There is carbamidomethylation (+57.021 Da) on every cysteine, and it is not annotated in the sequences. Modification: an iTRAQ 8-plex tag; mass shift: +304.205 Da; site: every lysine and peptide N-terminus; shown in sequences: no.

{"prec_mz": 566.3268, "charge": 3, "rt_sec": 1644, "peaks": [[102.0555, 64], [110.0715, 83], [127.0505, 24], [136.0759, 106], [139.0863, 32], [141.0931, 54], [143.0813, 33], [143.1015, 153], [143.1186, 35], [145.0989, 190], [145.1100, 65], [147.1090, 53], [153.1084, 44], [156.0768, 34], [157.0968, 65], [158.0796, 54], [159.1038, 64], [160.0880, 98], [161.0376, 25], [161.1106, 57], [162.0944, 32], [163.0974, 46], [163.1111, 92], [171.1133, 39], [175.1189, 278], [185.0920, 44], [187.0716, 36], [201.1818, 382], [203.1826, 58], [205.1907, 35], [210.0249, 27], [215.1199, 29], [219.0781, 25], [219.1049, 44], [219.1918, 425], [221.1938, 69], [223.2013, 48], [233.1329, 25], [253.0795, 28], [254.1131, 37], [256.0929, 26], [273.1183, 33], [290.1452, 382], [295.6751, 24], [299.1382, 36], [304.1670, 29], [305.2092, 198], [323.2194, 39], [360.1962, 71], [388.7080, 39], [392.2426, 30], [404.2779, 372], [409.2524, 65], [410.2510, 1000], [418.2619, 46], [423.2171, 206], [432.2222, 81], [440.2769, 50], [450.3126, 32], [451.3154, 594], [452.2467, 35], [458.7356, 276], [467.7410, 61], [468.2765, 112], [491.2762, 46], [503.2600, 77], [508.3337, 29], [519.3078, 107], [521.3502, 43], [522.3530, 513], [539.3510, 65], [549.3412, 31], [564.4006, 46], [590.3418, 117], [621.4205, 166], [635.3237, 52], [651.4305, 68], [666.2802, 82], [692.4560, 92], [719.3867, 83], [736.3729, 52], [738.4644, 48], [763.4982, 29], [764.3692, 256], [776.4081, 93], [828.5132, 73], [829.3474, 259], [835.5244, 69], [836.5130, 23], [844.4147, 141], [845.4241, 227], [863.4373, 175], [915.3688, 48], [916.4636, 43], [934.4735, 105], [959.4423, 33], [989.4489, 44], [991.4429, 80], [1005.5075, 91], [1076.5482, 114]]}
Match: VDAEGSAAAVAK - 99%
Formula: C59[13C]14H125N19[15N]2O24 | Intensity explained: 31% | Backbone bonds with an ion: 11 of 11 | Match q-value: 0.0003 | Source protein: Putative transport and Golgi organization protein 1 isoform X3 (C7M84_009112, A0A3R7MY47) | Position in protein: 134-145 | Organism: Penaeus vannamei | Observed mass: 1695.959 Da | Order taken from the database: none
What each peak is:
451.3154,y1
522.3530,y2
404.2779,b1
845.4241,b6-H2O
305.2092,intact tag
863.4373,b6
621.4205,y3
590.3418,b3
1076.5482,b9
519.3078,b2
934.4735,b7
776.4081,b5
692.4560,y4
1005.5075,b8
719.3867,b4
409.2524,y6-NH3++
102.0555,imm. E
916.4636,b7-H2O
763.4982,y5

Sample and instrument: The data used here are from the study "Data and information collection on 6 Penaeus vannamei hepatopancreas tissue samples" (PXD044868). The sample under study is from Penaeus vannamei. Experimental condition: material: hepatopancreas; treatment: white spot syndrome virus infection; time: 12 h post infection. Protease for the digest: trypsin. The experiment used Q Exactive HF as its mass spectrometer.